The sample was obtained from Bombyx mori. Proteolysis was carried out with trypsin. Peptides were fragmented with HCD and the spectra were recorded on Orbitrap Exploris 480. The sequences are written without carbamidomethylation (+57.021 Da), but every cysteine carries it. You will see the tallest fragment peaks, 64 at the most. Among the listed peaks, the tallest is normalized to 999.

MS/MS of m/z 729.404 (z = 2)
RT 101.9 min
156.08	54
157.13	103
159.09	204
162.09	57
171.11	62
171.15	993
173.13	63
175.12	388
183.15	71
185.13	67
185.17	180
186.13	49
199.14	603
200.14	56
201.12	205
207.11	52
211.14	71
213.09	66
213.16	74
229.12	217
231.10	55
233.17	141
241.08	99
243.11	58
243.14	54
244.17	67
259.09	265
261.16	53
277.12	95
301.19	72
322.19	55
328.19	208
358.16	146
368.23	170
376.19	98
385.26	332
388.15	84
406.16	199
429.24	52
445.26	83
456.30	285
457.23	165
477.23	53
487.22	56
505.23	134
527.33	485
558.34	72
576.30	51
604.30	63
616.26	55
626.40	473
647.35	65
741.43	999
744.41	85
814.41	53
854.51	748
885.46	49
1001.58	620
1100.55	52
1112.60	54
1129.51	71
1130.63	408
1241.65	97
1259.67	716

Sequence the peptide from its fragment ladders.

The 2+ precursor ion, m/z 729.404, has neutral mass 1456.793 Da.

y-ion series, C-terminus onward, starting at 19.018 (water plus a proton):
y1 175.12: +156.10 = R
y3 385.26: +210.14 = a gap that may be L/I + P (this step gives no order)
y4 456.30: +71.04 = A
y5 527.33: +71.03 = A
y6 626.40: +99.07 = V
y7 741.43: +115.03 = D
y8 854.51: +113.08 = L/I
y9 1001.58: +147.07 = F
y10 1130.63: +129.05 = E
y11 1259.67: +129.04 = E
Step from the final y ion to the whole peptide (MH+): 198.13 = possibly V + V

We read the b series from the N-terminus, starting from a proton (1.007):
b2 199.14: +198.13 = possibly V + V
b3 328.19: +129.05 = E
b4 457.23: +129.04 = E
b5 604.30: +147.07 = F

The steps fix <198.13>EEFLDVAA<210.14>R, where a mass stands for residues that they leave open. Any L could be I.

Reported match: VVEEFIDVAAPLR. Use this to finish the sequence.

- VV: calculated 198.137, observed 198.13
- PL: calculated 210.137, observed 210.14
The whole peptide comes to 1456.793 Da, against 1456.793 measured.

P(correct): 99%
Ions assigned: y7 (741.43), a2 (171.15), y8 (854.51), y11 (1259.67), y9 (1001.58), b2 (199.14), y5 (527.33), y6 (626.40), y10 (1130.63), y1 (175.12), y3 (385.26), y4 (456.30), int. EE (259.09), int. VE (229.12), b3 (328.19), int. VE-CO (201.12), int. EEF (406.16), y3-NH3 (368.23), b4 (457.23), int. VEE (358.16), int. FI-CO (233.17), int. VEEF (505.23), int. EE-H2O (241.08), int. FID (376.19), y11-H2O (1241.65), int. EF (277.12), int. EEF-H2O (388.15), int. PL (211.14), int. PL-CO (183.15), b5 (604.30), int. VA (171.11), int. EE-CO (231.10), b7-H2O (814.41), int. FI (261.16), a4 (429.24), a5 (576.30)